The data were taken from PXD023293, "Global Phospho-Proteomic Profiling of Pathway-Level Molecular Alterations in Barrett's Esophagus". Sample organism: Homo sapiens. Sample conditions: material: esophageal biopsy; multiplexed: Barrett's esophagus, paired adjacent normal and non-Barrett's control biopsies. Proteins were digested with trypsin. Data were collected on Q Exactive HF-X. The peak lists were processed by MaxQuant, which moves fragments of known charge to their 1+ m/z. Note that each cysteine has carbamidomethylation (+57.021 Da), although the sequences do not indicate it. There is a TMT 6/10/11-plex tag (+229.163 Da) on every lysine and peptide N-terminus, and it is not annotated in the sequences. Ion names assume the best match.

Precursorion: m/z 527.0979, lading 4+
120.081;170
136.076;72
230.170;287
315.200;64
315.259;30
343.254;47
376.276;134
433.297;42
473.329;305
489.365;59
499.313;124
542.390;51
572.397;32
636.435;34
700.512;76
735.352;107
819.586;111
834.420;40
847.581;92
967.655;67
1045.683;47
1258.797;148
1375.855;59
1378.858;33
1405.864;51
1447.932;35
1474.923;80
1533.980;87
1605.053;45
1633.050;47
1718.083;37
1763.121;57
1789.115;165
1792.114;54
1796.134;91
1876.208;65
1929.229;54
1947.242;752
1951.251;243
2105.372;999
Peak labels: 120.08 [imm(F)]; 230.17 [whole tag]; 315.26 [a1]; 343.25 [b1]; 376.28 [y1]; 473.33 [y2]; 572.40 [y3]; 700.51 [b2]; 819.59 [a3]; 847.58 [b3]; 1045.68 [b5]; 1258.80 [y7]; 1405.86 [y8]; 1533.98 [b7]; 1605.05 [a8]; 1633.05 [b8]; 1763.12 [y9]; 2105.37 [p]
Proposed peptide: IKFPTMKVPK
Estimated confidence: firm
Next best: none found
Formula: C89[13C]16H177N17[15N]4O20S
Theoretical neutral mass: 2104.3618 Da
Error: +0.3 ppm
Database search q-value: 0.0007
Source protein: Neuroblast differentiation-associated protein AHNAK (AHNAK, Q09666)